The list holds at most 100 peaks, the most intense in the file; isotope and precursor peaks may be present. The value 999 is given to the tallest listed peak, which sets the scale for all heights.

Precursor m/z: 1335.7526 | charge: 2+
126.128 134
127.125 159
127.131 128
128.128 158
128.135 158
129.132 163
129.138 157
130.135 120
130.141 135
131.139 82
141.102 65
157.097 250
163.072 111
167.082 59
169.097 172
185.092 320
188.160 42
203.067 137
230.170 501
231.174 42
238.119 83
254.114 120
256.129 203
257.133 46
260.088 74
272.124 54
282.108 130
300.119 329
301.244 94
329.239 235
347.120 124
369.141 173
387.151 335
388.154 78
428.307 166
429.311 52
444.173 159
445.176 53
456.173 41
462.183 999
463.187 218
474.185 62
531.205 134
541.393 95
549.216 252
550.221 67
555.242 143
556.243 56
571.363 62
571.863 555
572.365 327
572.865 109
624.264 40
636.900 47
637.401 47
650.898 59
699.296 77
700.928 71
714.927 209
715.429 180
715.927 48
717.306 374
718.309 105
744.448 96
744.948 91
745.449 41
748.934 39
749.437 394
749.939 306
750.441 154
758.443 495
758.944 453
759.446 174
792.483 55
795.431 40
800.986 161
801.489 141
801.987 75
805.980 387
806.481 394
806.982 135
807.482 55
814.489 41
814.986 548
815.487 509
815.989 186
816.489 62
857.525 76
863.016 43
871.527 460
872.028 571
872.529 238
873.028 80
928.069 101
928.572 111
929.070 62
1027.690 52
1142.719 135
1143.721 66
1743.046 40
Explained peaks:
y2+ +SG 163.072
y5+ +PSD 462.183
y6+ +S 549.216
y8+ +PA 717.306
b1+ +[TMT6plex]-V 329.239
b2+ +V 428.307
b3+ +I 541.393
b5+ +K[TMT6plex]E 1027.690
b6+ +D 1142.719
b11++ 814.986
b12++ +I 871.527
b13++ +I 928.069
y3-H2O+ 260.088
y4-H2O+ 347.120
y5-H2O+ 444.173
y6-H2O+ 531.205
y8-H2O+ 699.296
b11-H2O++ 805.980
b12-NH3++ 863.016
a1+ 301.244
internal PA-CO 141.102
internal SP-CO 157.097
internal SP-H2O 167.082
internal PA 169.097
internal SP 185.092
internal SD 203.067
internal PAS-H2O 238.119
internal SPS-H2O 254.114
internal PAS 256.129
internal SPS 272.124
internal PSD-H2O 282.108
internal PSD 300.119
internal SPSD 387.151
internal PASPSD 555.242
tag ion 230.170
tag reporter 126.128
tag reporter 127.125
tag reporter 127.131
tag reporter 128.128
tag reporter 128.135
tag reporter 129.132
tag reporter 129.138
tag reporter 130.135
tag reporter 130.141
tag reporter 131.139
tag ion 13C 231.174
internal PAS 13C 257.133
internal SPSD 13C 388.154
b2+ 13C 429.311
y5-H2O+ 13C 445.176
y5+ 13C 463.187
y6+ 13C 550.221
internal PASPSD 13C 556.243
y8+ 13C 718.309
b11-H2O++ 13C 806.481
b11-H2O++ 13C2 806.982
b11-H2O++ 13C3 807.482
b11++ 13C 815.487
b11++ 13C2 815.989
b11++ 13C3 816.489
b12++ 13C 872.028
b12++ 13C2 872.529
b12++ 13C3 873.028
b13++ 13C 928.572
b13++ 13C2 929.070
b6+ 13C 1143.721
Peptide: [TMT6plex]-VVIK[TMT6plex]EDGTQSLIIVPASPSDSG
Posterior probability: 99%
Other possibilities: nothing close
Modified residues: a TMT 6/10/11-plex tag on the N-terminus and a TMT 6/10/11-plex tag on K4
Elemental formula: C112[13C]8H202N26[15N]2O39
Calculated monoisotopic mass: 2669.4893 Da
Error: +0.5 ppm
Backbone bonds with an ion: 12 of 21
From protein: Titin (Ttn, A2ASS6)
Protein positions: 1511-1532
Organism: Mus musculus
Observed mass: 2669.491 Da
Peptide ends: one end was not made by the enzyme
Order not shown by the fragments: K4-E5, G7-L11, P15-A16, P18-D20, S21-G22

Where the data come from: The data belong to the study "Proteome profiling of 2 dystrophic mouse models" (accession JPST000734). The sample derives from Mus musculus. Sample conditions: strain: C57BL/6 background; material: tibialis anterior muscle; health: mixed: healthy and Duchenne muscular dystrophy models; multiplexed genotypes: wild type, mdx, mdx52 (3 mice each); fraction: IEF fraction 14. Proteolysis: trypsin. These are HCD spectra acquired on Q Exactive.